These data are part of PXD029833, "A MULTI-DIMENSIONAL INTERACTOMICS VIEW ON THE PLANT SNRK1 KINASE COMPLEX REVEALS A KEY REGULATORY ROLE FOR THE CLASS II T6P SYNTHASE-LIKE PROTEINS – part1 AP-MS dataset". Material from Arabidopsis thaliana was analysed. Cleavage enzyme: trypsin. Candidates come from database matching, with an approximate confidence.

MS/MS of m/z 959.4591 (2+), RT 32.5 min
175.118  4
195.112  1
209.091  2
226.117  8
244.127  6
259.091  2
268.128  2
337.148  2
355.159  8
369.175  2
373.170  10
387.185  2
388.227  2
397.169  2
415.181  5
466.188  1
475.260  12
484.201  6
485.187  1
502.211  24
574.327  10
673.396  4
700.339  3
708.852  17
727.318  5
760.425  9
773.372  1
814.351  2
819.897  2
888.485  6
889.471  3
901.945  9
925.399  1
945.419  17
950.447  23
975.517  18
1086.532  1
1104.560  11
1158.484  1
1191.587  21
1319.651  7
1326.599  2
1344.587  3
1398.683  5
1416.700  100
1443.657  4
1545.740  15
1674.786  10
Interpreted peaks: y1 175.118, y3 388.227, y4 475.260, y5 574.327, y6 673.396, y7 760.425, y8 888.485, y9 975.517, y10 1104.560, y11 1191.587, y12 1319.651, y13 1416.700, y13 2+ 708.852, y14 1545.740, y14 2+ 773.372, y15 1674.786, y16 2+ 901.945, b2 244.127, b3 373.170, b4 502.211, b6 727.318, b7 814.351, b10 1158.484, b12 1344.587, b13 1443.657, y13-H2O 1398.683, y13-NH3 2+ 700.339, b2-H2O 226.117, b3-H2O 355.159, b4-H2O 484.201, b4-NH3 485.187, prec-H2O 2+ 950.447, int(EE) 259.091, int(KEE-H2O) 369.175, int(KEE) 387.185
Candidate: DKEEPQSESQSVVSNVR, 99%
Calculated monoisotopic mass: 1916.9076 Da; Precursor error: -2.0 ppm; Bonds covered: 15 of 16; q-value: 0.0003; Observed mass: 1916.904 Da